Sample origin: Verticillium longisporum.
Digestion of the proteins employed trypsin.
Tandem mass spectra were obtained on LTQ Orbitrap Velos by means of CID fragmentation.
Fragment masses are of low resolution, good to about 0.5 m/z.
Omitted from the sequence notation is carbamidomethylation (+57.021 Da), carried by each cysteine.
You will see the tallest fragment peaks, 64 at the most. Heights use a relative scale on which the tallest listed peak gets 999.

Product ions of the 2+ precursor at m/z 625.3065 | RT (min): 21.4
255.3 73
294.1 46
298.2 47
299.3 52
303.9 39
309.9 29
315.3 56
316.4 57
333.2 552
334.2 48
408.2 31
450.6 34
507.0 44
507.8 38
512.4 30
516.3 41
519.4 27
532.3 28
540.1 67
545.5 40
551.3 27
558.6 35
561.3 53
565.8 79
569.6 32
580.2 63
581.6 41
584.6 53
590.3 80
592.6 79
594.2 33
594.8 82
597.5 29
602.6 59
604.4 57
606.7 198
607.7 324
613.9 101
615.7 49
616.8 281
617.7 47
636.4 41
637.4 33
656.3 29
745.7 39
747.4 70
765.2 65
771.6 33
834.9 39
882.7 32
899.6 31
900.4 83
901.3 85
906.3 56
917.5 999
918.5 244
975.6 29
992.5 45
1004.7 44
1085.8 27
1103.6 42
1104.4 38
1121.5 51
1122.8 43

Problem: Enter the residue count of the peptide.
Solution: It has 10 residues.

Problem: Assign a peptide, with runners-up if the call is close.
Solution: KENLETSDWK (secure)

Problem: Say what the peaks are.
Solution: 333.2 [y2+], 636.4 [y5+], 765.2 [y6+], 900.4 [b8-NH3+], 917.5 [b8+], 918.5 [b8+ isotope], 992.5 [y8+], 1121.5 [y9+]

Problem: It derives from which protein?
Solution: Nucleolar GTP-binding protein 2 (BN1708_010582, A0A0G4KSF4), residues 998 to 1007 (other genes whose proteins hold it: 1).